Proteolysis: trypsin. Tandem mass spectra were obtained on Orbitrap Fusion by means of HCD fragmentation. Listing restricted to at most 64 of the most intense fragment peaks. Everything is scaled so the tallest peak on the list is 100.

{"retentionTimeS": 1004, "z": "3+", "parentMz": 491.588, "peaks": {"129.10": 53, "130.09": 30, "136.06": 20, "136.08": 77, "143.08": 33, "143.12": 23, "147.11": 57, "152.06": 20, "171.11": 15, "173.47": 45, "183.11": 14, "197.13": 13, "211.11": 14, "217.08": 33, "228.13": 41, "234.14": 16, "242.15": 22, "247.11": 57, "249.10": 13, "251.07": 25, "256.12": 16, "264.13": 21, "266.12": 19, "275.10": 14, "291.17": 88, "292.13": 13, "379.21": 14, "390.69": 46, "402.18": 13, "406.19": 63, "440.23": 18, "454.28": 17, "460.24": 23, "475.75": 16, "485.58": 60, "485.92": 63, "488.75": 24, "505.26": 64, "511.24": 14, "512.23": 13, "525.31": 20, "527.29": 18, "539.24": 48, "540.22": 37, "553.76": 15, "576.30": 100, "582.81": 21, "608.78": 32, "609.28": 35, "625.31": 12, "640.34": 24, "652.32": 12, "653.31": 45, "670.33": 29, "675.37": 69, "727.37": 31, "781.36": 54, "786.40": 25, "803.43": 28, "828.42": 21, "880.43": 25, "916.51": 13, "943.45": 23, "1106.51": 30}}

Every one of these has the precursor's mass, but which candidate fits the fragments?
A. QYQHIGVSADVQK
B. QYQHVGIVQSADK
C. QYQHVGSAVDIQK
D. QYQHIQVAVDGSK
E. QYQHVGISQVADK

QYQHIQVAVDGSK, listed as D.

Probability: 99%
Matched peaks: y1-H2O (129.10), y1-NH3 (130.09), imm. Y (136.08), int(VA-CO) (143.12), y1 (147.11), int(VA) (171.11), int(QV) (228.13), y2 (234.14), int(IQ) (242.15), a2 (264.13), int(QH) (266.12), b2-NH3 (275.10), y3 (291.17), b2 (292.13), int(QHI) (379.21), b6-H2O^2 (390.69), b3-H2O (402.18), y4 (406.19), b7-H2O^2 (440.23), b8-H2O^2 (475.75), precursor-H2O^3 (485.58), precursor-H2O^3 isotope (485.92), y5 (505.26), y10^2 (527.29), b4-H2O (539.24), b4-NH3 (540.22), y6 (576.30), y11-NH3^2 (582.81), b5-H2O (652.32), b5-NH3 (653.31), b5 (670.33), y7 (675.37), b6-NH3 (781.36), y8-NH3 (786.40), y8 (803.43), b7-NH3 (880.43), y9 (916.51)